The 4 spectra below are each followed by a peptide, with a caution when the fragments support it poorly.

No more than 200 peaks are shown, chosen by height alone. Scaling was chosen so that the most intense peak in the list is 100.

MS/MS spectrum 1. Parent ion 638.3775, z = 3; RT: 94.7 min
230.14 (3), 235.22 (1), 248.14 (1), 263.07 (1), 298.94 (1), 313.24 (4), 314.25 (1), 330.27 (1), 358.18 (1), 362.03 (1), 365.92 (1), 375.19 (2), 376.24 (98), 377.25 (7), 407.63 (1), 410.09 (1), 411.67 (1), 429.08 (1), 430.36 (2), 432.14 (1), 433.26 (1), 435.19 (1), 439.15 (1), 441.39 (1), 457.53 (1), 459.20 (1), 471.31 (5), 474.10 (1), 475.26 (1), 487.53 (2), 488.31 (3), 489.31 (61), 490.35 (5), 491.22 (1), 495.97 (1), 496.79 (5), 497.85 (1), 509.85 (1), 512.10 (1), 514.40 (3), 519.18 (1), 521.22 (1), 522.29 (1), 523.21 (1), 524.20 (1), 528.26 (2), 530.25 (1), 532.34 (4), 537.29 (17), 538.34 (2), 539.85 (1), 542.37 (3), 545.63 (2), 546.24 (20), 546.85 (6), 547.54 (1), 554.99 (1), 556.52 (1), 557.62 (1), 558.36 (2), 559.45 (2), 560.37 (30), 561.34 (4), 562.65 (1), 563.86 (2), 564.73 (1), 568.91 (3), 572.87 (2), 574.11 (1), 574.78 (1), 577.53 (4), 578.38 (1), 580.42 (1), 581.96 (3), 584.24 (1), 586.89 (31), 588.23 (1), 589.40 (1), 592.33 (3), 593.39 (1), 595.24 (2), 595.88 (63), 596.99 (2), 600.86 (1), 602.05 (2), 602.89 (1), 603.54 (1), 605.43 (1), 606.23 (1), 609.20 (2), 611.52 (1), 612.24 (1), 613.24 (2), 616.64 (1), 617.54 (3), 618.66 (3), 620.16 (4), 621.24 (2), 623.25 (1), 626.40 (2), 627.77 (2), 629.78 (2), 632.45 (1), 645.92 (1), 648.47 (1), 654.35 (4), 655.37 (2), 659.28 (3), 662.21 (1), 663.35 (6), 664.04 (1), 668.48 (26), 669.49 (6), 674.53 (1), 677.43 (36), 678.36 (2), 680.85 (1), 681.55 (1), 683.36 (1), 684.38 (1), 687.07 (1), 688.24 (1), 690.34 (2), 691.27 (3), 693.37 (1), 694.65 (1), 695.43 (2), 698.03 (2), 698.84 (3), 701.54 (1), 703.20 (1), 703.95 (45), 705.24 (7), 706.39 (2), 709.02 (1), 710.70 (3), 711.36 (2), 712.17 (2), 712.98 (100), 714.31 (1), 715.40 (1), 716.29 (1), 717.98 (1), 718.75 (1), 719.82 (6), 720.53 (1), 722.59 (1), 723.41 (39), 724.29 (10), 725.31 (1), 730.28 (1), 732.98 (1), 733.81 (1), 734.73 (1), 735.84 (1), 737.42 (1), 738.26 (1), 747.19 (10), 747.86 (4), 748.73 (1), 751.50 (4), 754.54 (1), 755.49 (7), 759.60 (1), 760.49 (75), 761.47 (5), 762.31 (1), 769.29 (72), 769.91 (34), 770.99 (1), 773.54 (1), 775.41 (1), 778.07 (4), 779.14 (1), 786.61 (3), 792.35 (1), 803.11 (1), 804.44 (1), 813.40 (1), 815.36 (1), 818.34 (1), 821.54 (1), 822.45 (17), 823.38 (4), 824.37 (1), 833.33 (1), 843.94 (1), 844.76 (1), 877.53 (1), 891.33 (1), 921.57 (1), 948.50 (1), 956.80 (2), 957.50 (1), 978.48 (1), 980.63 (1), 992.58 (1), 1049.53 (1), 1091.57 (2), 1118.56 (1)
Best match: K[TMT6plex]TVTAM[Oxidation]DVVYALK[TMT6plex]
Est. probability: 0.80
Other candidates: [TMT6plex]-KTVTAM[Oxidation]DVVYALK[TMT6plex] (confidence 0.20)
Localization is not certain.
Organism: Homo sapiens; Neutral mass: 1912.111 Da
Ions assigned under the best match: b2^2 = 230.14, y1 = 376.24, y1 M+1 = 377.25, y2-H2O = 471.31, y2 = 489.31, y2 M+1 = 490.35, b7^2 = 496.79, b8-H2O^2 = 537.29, y3-H2O = 542.37, b8^2 = 546.24, b3 = 558.36, y3 = 560.37, y3 M+1 = 561.34, b9-H2O^2 = 586.89, y8^2 = 592.33, b9^2 = 595.88, b10-H2O^2 = 668.48, b10^2 = 677.43, b11-H2O^2 = 703.95, b11^2 = 712.98, y4 = 723.41, y4 M+1 = 724.29, b12-H2O^2 = 760.49, b12^2 = 769.29, y5 = 822.45, y5 M+1 = 823.38

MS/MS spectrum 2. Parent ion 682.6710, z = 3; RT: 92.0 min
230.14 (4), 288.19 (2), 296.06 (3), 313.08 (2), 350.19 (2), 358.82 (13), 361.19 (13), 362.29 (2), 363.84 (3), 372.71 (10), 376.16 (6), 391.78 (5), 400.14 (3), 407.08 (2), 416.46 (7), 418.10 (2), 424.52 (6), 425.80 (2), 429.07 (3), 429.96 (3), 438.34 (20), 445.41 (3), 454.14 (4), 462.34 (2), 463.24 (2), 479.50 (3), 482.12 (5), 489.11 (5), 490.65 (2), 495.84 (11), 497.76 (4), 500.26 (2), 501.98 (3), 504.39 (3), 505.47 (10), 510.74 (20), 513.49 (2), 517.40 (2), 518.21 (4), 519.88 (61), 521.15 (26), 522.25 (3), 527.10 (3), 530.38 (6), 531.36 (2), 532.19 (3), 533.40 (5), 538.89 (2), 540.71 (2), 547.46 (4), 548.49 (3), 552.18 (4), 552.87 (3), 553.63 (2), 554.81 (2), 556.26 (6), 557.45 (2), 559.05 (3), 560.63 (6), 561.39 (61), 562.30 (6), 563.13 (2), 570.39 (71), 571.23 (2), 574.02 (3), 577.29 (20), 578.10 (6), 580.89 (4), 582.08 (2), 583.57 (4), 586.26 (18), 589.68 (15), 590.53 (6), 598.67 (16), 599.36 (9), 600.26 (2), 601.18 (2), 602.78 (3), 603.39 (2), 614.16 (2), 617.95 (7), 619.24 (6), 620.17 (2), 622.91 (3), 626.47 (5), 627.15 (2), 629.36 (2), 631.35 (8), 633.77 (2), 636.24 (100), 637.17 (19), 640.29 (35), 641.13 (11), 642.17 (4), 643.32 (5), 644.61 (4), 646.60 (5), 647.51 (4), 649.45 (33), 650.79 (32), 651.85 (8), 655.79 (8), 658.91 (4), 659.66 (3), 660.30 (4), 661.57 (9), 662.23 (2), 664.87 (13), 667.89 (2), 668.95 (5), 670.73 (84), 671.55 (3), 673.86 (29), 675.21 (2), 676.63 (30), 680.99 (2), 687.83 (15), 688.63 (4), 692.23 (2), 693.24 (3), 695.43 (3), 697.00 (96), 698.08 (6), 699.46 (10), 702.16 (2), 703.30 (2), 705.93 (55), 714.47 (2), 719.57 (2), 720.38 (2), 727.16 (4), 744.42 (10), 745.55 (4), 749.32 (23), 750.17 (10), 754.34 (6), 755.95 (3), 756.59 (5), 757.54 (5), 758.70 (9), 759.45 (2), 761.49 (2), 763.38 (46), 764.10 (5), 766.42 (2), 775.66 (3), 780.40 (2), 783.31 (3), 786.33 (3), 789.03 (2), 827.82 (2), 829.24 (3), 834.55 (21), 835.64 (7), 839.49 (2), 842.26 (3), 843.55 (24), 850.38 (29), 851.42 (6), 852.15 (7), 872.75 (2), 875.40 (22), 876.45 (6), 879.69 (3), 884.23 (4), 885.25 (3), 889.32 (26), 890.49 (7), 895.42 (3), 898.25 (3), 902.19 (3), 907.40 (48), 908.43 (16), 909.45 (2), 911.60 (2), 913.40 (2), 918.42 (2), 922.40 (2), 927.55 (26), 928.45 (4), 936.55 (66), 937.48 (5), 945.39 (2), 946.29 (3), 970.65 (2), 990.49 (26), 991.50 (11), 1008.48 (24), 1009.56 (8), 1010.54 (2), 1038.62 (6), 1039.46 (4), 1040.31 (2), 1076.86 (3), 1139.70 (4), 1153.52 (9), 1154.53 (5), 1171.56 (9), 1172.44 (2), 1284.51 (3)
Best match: K[TMT6plex]GTDIMYTGTLDC[Carbamidomethyl]WR
Est. probability: 0.90
Other candidates: [TMT6plex]-KGTDIMYTGTLDC[Carbamidomethyl]WR (confidence 0.05)
Localization is not certain.
Elemental formula: C86[13C]4H141N22[15N]O27S2; Calculated monoisotopic mass: 2044.9913 Da; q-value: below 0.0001; Organism: Homo sapiens; Neutral mass: 2044.991 Da
Ions assigned under the best match: y2 = 361.19, y2 M+1 = 362.29, b5^2 = 372.71, b6^2 = 438.34, y8-H2O^2 = 495.84, b7-H2O^2 = 510.74, b7^2 = 519.88, y3 = 521.15, y3 M+1 = 522.25, b8-H2O^2 = 561.39, b8^2 = 570.39, y9-H2O^2 = 577.29, y9^2 = 586.26, b9^2 = 598.67, b4 = 631.35, y4 = 636.24, y4 M+1 = 637.17, b10-H2O^2 = 640.29, b10^2 = 649.45, parent-H2O^3 = 676.63, b11-H2O^2 = 697.00, y11-H2O^2 = 699.46, b11^2 = 705.93, b5 = 744.42, b5 M+1 = 745.55, y5 = 749.32, y5 M+1 = 750.17, b12^2 = 763.38, b13-H2O^2 = 834.55, b13^2 = 843.55, y6 = 850.38, y6 M+1 = 851.42, b6 = 875.40, b6 M+1 = 876.45, y7 = 907.40, y7 M+1 = 908.43, b14-H2O^2 = 927.55, b14^2 = 936.55, y8 = 1008.48, y8 M+1 = 1009.56, b7 = 1038.62, b7 M+1 = 1039.46, y9-H2O = 1153.52, y9-H2O M+1 = 1154.53, y9 = 1171.56, y9 M+1 = 1172.44

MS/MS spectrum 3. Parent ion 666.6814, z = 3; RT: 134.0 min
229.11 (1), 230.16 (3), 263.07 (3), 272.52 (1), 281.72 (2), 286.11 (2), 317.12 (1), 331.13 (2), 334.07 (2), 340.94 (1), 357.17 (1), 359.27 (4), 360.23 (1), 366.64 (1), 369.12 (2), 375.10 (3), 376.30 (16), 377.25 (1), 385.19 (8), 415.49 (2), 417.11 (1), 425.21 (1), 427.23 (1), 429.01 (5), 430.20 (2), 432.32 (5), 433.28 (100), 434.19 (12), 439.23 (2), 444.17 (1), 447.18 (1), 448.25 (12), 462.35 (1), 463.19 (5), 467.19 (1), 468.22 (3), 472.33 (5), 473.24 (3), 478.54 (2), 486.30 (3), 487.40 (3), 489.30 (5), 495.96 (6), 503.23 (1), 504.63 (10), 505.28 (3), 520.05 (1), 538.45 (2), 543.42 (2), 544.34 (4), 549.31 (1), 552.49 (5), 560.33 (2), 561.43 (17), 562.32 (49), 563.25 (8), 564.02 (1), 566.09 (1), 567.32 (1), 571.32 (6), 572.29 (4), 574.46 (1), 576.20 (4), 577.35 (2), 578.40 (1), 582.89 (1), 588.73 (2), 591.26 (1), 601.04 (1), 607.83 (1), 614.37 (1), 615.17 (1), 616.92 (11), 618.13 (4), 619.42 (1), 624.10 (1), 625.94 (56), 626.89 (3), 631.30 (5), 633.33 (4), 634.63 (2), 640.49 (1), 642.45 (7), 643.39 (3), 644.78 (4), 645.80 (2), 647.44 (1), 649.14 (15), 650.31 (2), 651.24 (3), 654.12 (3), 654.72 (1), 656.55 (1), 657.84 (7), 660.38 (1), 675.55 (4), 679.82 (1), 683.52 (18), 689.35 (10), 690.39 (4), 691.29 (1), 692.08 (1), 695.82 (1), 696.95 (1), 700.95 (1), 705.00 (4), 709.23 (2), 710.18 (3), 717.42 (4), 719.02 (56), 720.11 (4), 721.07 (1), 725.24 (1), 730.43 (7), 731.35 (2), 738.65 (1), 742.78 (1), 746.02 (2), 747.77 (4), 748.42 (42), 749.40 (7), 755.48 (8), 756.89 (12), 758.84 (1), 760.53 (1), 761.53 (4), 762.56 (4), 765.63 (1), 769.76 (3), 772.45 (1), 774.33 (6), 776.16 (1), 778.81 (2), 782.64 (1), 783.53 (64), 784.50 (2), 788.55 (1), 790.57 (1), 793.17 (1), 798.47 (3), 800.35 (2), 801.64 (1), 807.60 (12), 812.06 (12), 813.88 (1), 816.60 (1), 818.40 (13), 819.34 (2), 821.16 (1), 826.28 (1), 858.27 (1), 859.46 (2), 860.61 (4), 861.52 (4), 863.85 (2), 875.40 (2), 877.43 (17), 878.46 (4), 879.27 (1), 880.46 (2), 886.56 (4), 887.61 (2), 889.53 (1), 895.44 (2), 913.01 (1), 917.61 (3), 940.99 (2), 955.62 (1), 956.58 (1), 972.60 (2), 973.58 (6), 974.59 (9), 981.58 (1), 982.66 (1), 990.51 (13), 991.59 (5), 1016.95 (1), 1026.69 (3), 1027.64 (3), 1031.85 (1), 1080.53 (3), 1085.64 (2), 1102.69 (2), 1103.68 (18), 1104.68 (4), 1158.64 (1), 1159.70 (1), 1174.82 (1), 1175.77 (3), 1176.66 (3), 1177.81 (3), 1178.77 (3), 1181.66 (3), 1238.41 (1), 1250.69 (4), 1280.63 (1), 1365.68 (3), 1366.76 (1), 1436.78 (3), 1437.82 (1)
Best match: VGEVTYVELLM[Oxidation]DAEGK[TMT6plex]
Est. probability: 0.99
Other candidates: none found
Elemental formula: C85[13C]4H145N18[15N]O30S; Calculated monoisotopic mass: 1997.0230 Da; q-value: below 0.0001; Organism: Homo sapiens; Neutral mass: 1997.022 Da
Ions assigned: b3 = 286.11, y1-NH3 = 359.27, y1-NH3 M+1 = 360.23, y1 = 376.30, y1 M+1 = 377.25, b4 = 385.19, y2 = 433.28, y2 M+1 = 434.19, y6^2 = 448.25, b5-H2O = 468.22, b5 = 486.30, y7^2 = 504.63, y3-H2O = 544.34, y8^2 = 561.43, y3 = 562.32, y3 M+1 = 563.25, b11-H2O^2 or y9-H2O^2 = 616.92, y9^2 or b11^2 = 625.94, b6-H2O = 631.30, y4 = 633.33, y10^2 = 675.55, b12^2 = 683.52, b13^2 = 719.02, y5 or b7 = 748.42, y11^2 = 756.89, b14^2 = 783.53, y12^2 = 807.60, b15^2 = 812.06, b8 = 877.43, b9 = 990.51, b10 = 1103.68, b10 M+1 = 1104.68, b12 = 1365.68, b12 M+1 = 1366.76, b13 = 1436.78, b13 M+1 = 1437.82

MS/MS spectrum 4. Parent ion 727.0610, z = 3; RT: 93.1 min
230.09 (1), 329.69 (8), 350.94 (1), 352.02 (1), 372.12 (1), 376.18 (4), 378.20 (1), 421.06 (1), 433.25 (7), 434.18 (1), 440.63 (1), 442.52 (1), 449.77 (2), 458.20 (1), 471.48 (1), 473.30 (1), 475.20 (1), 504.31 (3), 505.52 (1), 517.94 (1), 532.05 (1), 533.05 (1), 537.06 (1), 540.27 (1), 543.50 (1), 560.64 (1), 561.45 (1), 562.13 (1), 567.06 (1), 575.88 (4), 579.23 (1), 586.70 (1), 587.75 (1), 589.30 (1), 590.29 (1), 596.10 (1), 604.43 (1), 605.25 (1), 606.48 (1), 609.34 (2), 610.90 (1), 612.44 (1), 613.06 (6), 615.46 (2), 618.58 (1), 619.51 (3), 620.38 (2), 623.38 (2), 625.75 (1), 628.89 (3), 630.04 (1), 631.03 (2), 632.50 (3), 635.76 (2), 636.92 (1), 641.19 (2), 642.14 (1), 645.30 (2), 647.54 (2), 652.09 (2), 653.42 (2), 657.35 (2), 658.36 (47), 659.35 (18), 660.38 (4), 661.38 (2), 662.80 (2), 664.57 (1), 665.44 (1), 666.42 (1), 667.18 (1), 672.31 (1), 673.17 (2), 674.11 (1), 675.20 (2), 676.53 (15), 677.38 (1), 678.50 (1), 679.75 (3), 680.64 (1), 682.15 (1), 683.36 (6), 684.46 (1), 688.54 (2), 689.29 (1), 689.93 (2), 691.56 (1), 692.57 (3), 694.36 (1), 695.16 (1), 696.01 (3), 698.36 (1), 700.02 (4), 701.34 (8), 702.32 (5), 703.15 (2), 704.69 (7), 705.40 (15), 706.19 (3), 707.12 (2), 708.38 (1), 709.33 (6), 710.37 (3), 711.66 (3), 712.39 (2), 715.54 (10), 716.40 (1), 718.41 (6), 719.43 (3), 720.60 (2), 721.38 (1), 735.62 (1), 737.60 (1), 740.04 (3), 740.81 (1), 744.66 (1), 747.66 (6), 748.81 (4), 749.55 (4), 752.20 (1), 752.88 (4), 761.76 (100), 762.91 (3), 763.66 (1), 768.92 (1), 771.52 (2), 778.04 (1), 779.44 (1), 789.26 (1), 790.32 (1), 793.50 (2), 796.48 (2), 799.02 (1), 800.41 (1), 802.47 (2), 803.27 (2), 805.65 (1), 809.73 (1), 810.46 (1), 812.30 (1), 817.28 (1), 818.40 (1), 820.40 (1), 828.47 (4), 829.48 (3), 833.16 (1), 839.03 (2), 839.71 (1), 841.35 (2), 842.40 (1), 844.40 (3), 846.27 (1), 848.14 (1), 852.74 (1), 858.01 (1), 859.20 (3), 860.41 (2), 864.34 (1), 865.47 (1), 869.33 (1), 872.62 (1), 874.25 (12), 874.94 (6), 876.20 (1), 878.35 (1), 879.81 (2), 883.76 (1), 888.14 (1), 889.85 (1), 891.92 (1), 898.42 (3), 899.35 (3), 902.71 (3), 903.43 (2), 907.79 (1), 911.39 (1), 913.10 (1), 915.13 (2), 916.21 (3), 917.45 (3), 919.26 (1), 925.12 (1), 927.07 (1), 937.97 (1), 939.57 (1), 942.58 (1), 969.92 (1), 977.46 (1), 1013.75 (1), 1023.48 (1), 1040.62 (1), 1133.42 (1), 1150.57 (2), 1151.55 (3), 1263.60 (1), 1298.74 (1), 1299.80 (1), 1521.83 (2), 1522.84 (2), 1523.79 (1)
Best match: K[TMT6plex]DC[Carbamidomethyl]EVVMM[Oxidation]IGLPGAGK[TMT6plex]
Est. probability: 0.40
Other candidates: K[TMT6plex]DC[Carbamidomethyl]EVVM[Oxidation]MIGLPGAGK[TMT6plex] (confidence 0.35); [TMT6plex]-KDC[Carbamidomethyl]EVVM[Oxidation]MIGLPGAGK[TMT6plex] (confidence 0.15)
Localization is not certain.
Organism: Homo sapiens; Neutral mass: 2178.161 Da
Ions assigned under the best match: y5^2 = 329.69, y1 = 376.18, y2 = 433.25, y2 M+1 = 434.18, y3 = 504.31, y5 = 658.36, y5 M+1 = 659.35, b9^2 = 676.53, y12^2 = 709.33, b11^2 = 761.76, y6 = 771.52, y7 = 828.47, b5-NH3 = 844.40, b14^2 = 874.25, b11 = 1521.83, b11 M+1 = 1522.84

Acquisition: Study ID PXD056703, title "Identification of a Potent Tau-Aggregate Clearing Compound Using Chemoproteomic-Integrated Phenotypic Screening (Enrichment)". Source organism: Homo sapiens. Sample details: strain: SH-SY5Y; material: cell lysate; extract: streptavidin enrichment of probe-labelled proteins. Proteins were cut into peptides with trypsin. These are CID spectra acquired on Orbitrap Fusion Lumos. Expect fragment mass errors of up to 0.5 m/z.